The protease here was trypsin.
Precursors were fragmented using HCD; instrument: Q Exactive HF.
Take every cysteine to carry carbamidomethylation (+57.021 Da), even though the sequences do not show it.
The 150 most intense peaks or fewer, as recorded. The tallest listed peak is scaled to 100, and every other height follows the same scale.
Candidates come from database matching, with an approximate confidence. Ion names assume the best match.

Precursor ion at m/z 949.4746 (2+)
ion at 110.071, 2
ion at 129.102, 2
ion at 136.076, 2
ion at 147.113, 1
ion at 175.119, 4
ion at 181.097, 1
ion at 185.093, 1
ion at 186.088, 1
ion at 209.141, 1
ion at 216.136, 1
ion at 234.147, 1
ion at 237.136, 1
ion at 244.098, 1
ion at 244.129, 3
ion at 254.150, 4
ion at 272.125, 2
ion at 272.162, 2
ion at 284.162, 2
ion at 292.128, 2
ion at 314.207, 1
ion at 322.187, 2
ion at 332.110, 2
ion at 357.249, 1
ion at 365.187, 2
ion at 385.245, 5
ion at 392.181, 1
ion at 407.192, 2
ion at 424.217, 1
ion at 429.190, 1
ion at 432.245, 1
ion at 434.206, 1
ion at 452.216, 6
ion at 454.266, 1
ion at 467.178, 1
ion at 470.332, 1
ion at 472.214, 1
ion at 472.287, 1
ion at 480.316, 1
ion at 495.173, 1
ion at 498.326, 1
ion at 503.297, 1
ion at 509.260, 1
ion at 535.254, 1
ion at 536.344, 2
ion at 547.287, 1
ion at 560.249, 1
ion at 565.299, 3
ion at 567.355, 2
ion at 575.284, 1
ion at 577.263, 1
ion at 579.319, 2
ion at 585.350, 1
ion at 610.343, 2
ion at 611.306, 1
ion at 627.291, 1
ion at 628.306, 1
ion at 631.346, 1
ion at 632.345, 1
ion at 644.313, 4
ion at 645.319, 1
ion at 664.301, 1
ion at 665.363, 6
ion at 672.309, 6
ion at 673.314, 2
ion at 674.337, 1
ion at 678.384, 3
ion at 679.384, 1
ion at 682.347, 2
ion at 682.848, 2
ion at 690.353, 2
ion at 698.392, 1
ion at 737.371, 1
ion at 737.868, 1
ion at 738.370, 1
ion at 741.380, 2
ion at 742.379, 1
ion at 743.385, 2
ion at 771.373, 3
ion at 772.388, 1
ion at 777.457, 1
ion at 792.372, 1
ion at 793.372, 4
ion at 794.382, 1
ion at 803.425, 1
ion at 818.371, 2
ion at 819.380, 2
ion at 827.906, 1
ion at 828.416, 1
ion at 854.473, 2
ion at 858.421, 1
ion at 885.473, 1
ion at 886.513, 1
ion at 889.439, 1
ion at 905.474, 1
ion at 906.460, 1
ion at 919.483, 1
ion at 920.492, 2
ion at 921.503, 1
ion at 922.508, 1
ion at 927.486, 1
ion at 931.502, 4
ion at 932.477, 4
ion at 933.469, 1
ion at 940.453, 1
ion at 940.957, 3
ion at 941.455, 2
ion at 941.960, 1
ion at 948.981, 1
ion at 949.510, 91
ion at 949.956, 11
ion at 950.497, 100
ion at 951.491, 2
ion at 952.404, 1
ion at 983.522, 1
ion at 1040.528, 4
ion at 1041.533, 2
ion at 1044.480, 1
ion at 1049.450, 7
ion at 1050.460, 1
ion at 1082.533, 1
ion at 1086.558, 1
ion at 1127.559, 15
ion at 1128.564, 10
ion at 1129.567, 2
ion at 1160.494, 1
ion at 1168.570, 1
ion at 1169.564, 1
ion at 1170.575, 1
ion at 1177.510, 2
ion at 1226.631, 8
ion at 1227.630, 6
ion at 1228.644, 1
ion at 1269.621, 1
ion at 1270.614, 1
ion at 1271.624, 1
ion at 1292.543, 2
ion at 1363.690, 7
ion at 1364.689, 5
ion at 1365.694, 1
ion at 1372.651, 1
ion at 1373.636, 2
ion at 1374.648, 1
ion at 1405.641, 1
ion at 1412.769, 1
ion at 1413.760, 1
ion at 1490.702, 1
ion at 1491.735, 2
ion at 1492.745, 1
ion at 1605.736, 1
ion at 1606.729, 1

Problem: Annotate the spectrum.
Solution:
| m/z | ion |
|---|---|
| 175.119 | y1 |
| 610.343 | y6 |
| 741.380 | y7 |
| 854.473 | y8 |
| 1040.528 | y10 |
| 1127.559 | y11 |
| 1226.631 | y12 |
| 1363.690 | y13 |
| 682.347 | y13++ |
| 1491.735 | y14 |
| 827.906 | y15++ |
| 244.129 | b3 |
| 407.192 | b4 |
| 535.254 | b5 |
| 672.309 | b6 |
| 771.373 | b7 |
| 1044.480 | b10 |
| 737.371 | y14-H2O++ |
| 664.301 | b13-H2O++ |
| 216.136 | a3 |
| 644.313 | a6 |
| 743.385 | a7 |
| 940.453 | p-H2O++ |
| 940.957 | p-NH3++ |
| 322.187 | internal-HAI |
| 429.190 | internal-YQH |
| 110.071 | imm H |
| 136.076 | imm Y |
| 645.319 | a6 13C |
| 673.314 | b6 13C |
| 682.848 | y13++ 13C |
| 737.868 | y14-H2O++ 13C |
| 738.370 | y14-H2O++ 13C2 |
| 742.379 | y7 13C |
| 828.416 | y15++ 13C |
| 941.455 | p-NH3++ 13C |
| 941.960 | p-NH3++ 13C2 |
| 1041.533 | y10 13C |
| 1128.564 | y11 13C |
| 1129.567 | y11 13C2 |
| 1227.630 | y12 13C |
| 1228.644 | y12 13C2 |
| 1364.689 | y13 13C |
| 1365.694 | y13 13C2 |
| 1492.745 | y14 13C |

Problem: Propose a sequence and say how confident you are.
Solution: SGVYQHVSGEIMGGHAIR, very strong

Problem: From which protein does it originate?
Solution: Cathepsin B (CTSB, P07688), residues 264 to 281.

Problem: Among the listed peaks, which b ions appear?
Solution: b3, b4, b5, b6, b7 and b10.